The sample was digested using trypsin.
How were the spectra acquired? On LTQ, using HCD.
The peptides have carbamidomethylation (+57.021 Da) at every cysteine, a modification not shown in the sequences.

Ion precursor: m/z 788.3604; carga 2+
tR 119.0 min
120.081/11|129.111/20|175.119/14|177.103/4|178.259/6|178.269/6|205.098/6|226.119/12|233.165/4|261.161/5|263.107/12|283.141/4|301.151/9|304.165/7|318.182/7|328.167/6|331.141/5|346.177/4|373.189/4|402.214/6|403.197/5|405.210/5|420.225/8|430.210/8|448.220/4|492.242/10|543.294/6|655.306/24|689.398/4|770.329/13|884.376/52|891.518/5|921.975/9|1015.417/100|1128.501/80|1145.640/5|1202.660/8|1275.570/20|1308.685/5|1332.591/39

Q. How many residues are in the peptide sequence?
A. Its length is 14 residues.

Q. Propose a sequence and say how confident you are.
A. GSVGFLMNDYSTER
Assignment confidence: confident, 99%
Other contenders: none

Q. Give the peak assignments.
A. y_8 (1015.417) | y_9 (1128.501) | y_7 (884.376) | y_11 (1332.591) | y_5 (655.306) | y_10 (1275.570) | y_1 (175.119) | y_6 (770.329) | b_3-H2O (226.119) | imm(F) (120.081) | y_4 (492.242) | b_4 (301.151) | a_5 (420.225) | b_5-H2O (430.210) | y_2 (304.165) | int GFL (318.182) | int GF (205.098) | b_6-H2O (543.294) | y_3 (405.210) | int FL (261.161) | int GF-CO (177.103) | b_4-H2O (283.141) | int FL-CO (233.165) | b_5 (448.220)